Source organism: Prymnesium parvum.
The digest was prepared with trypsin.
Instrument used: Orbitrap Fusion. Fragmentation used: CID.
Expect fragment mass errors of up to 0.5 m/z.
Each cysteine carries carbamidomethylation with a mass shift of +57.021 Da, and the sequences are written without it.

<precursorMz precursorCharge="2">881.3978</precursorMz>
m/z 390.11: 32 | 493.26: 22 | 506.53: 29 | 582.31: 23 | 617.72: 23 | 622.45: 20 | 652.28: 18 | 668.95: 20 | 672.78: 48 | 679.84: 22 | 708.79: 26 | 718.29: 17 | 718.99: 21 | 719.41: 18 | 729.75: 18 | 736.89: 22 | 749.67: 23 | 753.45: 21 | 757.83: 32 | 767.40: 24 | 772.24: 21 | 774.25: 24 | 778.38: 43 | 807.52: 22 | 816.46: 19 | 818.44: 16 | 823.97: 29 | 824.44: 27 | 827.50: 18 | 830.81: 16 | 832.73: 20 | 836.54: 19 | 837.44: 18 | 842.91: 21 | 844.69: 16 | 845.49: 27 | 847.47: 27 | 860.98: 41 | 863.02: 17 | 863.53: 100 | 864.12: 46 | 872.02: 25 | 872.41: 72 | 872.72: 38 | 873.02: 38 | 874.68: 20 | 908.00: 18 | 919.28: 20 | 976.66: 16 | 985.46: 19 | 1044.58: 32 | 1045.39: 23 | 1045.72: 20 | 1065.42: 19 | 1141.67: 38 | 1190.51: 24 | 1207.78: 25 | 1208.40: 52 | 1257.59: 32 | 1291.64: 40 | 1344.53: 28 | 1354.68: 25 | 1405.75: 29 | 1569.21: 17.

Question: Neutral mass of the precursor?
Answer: The neutral mass is 1760.781 Da, from (m/z − 1.00728) × 2.

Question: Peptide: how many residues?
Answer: Residues: 14.

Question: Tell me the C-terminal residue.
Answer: It is arginine (R).

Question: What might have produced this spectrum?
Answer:
1. AFAQHYYQTFDTNR, probability 99%

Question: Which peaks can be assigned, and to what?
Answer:
- y3, 390.11
- y5, 652.28
- y6, 753.45
- y8, 1044.58
- y9, 1207.78
- y10, 1344.53
- y10²⁺, 672.78
- y11²⁺, 736.89
- b6, 718.29
- b10, 1257.59
- y9-NH3, 1190.51
- b11-H2O, 1354.68
- precursor-H2O²⁺, 872.41
- y8 M+1, 1045.39